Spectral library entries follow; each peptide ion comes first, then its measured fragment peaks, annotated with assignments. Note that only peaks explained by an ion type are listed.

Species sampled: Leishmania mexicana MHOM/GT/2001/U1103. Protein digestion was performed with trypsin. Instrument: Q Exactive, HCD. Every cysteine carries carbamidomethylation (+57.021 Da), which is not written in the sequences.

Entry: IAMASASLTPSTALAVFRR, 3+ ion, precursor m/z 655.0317
185.13 (100%) (b2)
187.14 (15%) (internal LT-CO)
201.12 (25%) (internal SL)
203.08 (42%) (internal AM)
215.14 (16%) (internal LT)
228.10 (19%) (internal SAS-H2O)
246.11 (23%) (internal SAS)
254.15 (26%) (internal ASL-H2O)
272.10 (16%) (internal MAS-H2O)
272.16 (13%) (internal ASL)
290.12 (15%) (internal MAS)
302.17 (14%) (internal SLT)
316.17 (23%) (b3)
559.33 (36%) (y10++)
609.85 (22%) (y11++)
631.37 (18%) (y5-NH3)
666.39 (14%) (y12++)
709.91 (36%) (y13++)
745.43 (29%) (y14++)
788.94 (51%) (y15++)
824.46 (35%) (y16++)
889.99 (19%) (y17++)
890.48 (22%) (y17++ M+1)
916.54 (13%) (y8-NH3)
925.50 (15%) (y18++)
1003.57 (13%) (y9-NH3)
1100.62 (80%) (y10-NH3)
1117.65 (68%) (y10)
1201.66 (20%) (y11-NH3)
1218.70 (14%) (y11)
Conf.: 99%

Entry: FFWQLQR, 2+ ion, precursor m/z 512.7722
242.15 (10%) (internal QL)
267.15 (49%) (a2)
286.15 (15%) (y2-NH3)
295.14 (5%) (b2)
303.18 (12%) (y2)
306.16 (8%) (internal FW-CO)
315.14 (18%) (internal WQ)
334.15 (5%) (internal FW)
399.24 (11%) (y3-NH3)
416.26 (27%) (y3)
428.23 (5%) (internal WQL)
526.31 (6%) (y4-H2O)
527.29 (27%) (y4-NH3)
544.32 (45%) (y4)
730.40 (100%) (y5)
877.47 (19%) (y6)
Conf.: 99%

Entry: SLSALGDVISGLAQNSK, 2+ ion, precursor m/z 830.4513
200.10 (14%) (internal AQ)
201.12 (82%) (b2)
234.14 (12%) (y2)
258.14 (21%) (internal ISG)
270.14 (100%) (b3-H2O)
272.12 (14%) (internal GDV)
286.14 (32%) (internal LGD)
288.16 (35%) (b3)
313.19 (14%) (internal LAQ)
329.18 (19%) (internal SALG)
331.16 (17%) (y3-NH3)
341.18 (87%) (b4-H2O)
348.19 (43%) (y3)
357.21 (16%) (internal VISG)
359.19 (22%) (b4)
385.21 (14%) (internal LGDV)
458.23 (19%) (y4-H2O)
459.22 (38%) (y4-NH3)
476.25 (36%) (y4)
530.25 (17%) (y5-NH3)
547.28 (73%) (y5)
660.37 (14%) (y6)
717.39 (50%) (y7)
787.40 (16%) (y8-NH3)
804.42 (86%) (y8)
900.48 (13%) (y9-NH3)
917.50 (63%) (y9)
1016.58 (23%) (y10)
1131.61 (26%) (y11)
1171.60 (13%) (y12-NH3)
1188.62 (62%) (y12)
1301.70 (19%) (y13)
Conf.: 99%

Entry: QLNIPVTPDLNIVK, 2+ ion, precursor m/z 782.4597
197.13 (65%) (internal PV)
200.14 (20%) (internal LN-CO)
213.09 (8%) (internal PD)
214.15 (41%) (a2)
224.14 (30%) (b2-H2O)
225.12 (41%) (b2-NH3)
228.13 (26%) (internal LN)
242.15 (70%) (b2)
246.18 (8%) (y2)
298.18 (22%) (internal PVT)
326.17 (14%) (internal PDL)
338.18 (67%) (b3-H2O)
339.17 (80%) (b3-NH3)
341.22 (8%) (internal LNI)
356.19 (100%) (b3)
440.21 (43%) (internal PDLN)
451.27 (16%) (b4-H2O)
452.25 (9%) (b4-NH3)
473.31 (14%) (y4)
510.26 (10%) (internal PVTPD)
553.30 (37%) (internal PDLNI)
586.39 (28%) (y5)
623.34 (8%) (internal PVTPDL)
652.36 (12%) (internal PDLNIV)
798.47 (62%) (y7)
899.52 (33%) (y8)
998.59 (8%) (y9)
1078.61 (7%) (y10-NH3)
1095.64 (89%) (y10)
Conf.: 99%